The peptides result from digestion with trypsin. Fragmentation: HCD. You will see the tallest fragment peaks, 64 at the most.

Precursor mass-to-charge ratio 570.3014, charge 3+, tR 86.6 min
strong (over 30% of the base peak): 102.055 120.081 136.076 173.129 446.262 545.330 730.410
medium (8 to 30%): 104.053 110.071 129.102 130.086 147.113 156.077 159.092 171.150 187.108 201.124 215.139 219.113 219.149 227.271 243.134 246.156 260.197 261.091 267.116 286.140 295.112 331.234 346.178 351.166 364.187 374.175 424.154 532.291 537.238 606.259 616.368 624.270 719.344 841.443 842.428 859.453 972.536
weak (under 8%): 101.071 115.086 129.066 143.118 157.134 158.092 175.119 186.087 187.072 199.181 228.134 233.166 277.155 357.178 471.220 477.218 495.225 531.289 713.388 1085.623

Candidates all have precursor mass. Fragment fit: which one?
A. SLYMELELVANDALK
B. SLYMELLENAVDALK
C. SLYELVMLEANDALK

B
Matches among the b and y ions: 11 for A, 14 for B and 6 for C.

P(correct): 99%
Fragment assignments: 102.06 Imm-E, 104.05 Imm-M, 129.10 y(1)-H2O, 130.09 y(1)-NH3, 136.08 Imm-Y, 147.11 y(1), 158.09 internal-NA-CO, 173.13 a(2), 186.09 internal-NA, 187.07 internal-DA, 201.12 b(2), 215.14 internal-EL-CO, 243.13 internal-EL, 260.20 y(2), 261.09 internal-ME, 267.12 internal-YM-CO, 277.16 internal-LY, 286.14 internal-AVD, 295.11 internal-YM, 331.23 y(3), 346.18 b(3)-H2O, 357.18 internal-LEN, 364.19 b(3), 374.18 internal-MEL, 424.15 internal-YME, 446.26 y(4), 477.22 b(4)-H2O, 495.23 b(4), 537.24 internal-LYME, 545.33 y(5), 606.26 b(5)-H2O, 616.37 y(6), 624.27 b(5), 713.39 y(7)-NH3, 719.34 b(6)-H2O, 730.41 y(7), 841.44 y(8)-H2O, 842.43 y(8)-NH3, 859.45 y(8), 972.54 y(9), 1085.62 y(10)